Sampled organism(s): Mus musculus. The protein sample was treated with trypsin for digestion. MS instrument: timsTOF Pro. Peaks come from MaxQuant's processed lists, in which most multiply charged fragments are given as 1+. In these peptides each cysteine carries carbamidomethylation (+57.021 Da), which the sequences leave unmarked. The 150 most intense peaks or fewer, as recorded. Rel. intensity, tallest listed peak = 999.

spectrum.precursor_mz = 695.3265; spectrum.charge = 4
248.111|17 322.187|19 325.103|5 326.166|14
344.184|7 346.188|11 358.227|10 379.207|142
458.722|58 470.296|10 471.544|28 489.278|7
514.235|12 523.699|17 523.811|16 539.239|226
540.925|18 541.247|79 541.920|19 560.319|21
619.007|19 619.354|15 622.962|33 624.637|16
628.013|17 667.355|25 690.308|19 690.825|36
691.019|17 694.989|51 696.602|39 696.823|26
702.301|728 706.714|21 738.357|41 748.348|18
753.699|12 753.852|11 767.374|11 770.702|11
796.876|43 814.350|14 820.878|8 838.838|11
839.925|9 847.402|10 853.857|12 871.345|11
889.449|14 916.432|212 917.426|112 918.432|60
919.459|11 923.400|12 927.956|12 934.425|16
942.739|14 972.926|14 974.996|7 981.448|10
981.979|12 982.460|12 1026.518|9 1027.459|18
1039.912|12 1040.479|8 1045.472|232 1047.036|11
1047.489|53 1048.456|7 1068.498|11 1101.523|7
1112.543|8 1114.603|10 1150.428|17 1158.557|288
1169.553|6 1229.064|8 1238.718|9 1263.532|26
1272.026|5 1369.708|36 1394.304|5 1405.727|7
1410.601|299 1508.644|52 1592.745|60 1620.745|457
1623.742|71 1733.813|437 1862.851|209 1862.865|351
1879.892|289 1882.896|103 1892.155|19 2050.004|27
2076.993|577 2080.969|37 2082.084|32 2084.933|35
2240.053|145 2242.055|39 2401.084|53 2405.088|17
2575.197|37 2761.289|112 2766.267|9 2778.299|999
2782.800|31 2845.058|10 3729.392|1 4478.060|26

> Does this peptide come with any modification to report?
Yes, record hydroxyisobutyrylation on K16.

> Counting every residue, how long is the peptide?
Residue count: 21.

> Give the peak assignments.
322.19  y2
379.21  y3
458.72  y6^2+
514.24  y7-H2O^2+
539.24  y4
690.83  p-H2O^4+
702.30  y5
847.40  y19^3+
916.43  y6
1027.46  y7-H2O
1045.47  y7
1158.56  y8
1229.06  b19^2+
1263.53  b10
1410.60  b11
1592.75  a13
1620.75  b13
1733.81  b14
1862.87  b15
2076.99  b16
2240.05  b17
2778.30  p

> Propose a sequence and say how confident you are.
THACYEHNHIFPLLEK(+86.04)YCGFR
How sure: highly likely
Alternative assignments: none close

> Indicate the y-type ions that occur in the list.
y2, y3, y4, y5, y6, y7, y8 and y19.